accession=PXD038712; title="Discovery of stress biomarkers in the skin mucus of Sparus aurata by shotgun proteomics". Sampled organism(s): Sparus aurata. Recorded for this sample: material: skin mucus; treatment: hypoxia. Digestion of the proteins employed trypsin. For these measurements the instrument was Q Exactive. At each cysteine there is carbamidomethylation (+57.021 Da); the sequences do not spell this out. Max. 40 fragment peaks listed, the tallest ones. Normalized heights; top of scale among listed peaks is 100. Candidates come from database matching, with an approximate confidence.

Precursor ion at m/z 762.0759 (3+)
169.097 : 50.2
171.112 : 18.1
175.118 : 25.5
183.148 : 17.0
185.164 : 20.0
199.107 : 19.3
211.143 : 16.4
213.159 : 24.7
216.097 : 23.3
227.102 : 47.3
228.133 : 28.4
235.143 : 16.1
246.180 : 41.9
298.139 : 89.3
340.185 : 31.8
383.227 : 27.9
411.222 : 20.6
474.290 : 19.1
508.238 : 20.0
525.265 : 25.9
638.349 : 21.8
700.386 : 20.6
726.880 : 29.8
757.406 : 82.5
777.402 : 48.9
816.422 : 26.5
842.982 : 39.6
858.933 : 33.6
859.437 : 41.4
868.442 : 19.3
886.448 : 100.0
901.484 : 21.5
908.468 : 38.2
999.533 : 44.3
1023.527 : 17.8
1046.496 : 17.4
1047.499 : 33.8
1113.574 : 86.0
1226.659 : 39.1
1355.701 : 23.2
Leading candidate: RPASLQTFPLQLENGQTVER (confidence 60%)
Precursor neutral mass: 2283.206 Da
Peak identities:
169.097 : 50.2 <unknown>
171.112 : 18.1 <unknown>
175.118 : 25.5 <y(1)>
183.148 : 17.0 <unknown>
185.164 : 20.0 <unknown>
199.107 : 19.3 <unknown>
211.143 : 16.4 <unknown>
213.159 : 24.7 <unknown>
216.097 : 23.3 <unknown>
227.102 : 47.3 <unknown>
228.133 : 28.4 <unknown>
235.143 : 16.1 <unknown>
246.180 : 41.9 <unknown>
298.139 : 89.3 <unknown>
340.185 : 31.8 <unknown>
383.227 : 27.9 <unknown>
411.222 : 20.6 <unknown>
474.290 : 19.1 <unknown>
508.238 : 20.0 <unknown>
525.265 : 25.9 <unknown>
638.349 : 21.8 <unknown>
700.386 : 20.6 <unknown>
726.880 : 29.8 <unknown>
757.406 : 82.5 <unknown>
777.402 : 48.9 <unknown>
816.422 : 26.5 <y(14)²⁺>
842.982 : 39.6 <unknown>
858.933 : 33.6 <unknown>
859.437 : 41.4 <unknown>
868.442 : 19.3 <unknown>
886.448 : 100.0 <unknown>
901.484 : 21.5 <b(8)>
908.468 : 38.2 <unknown>
999.533 : 44.3 <unknown>
1023.527 : 17.8 <unknown>
1046.496 : 17.4 <unknown>
1047.499 : 33.8 <unknown>
1113.574 : 86.0 <unknown>
1226.659 : 39.1 <unknown>
1355.701 : 23.2 <unknown>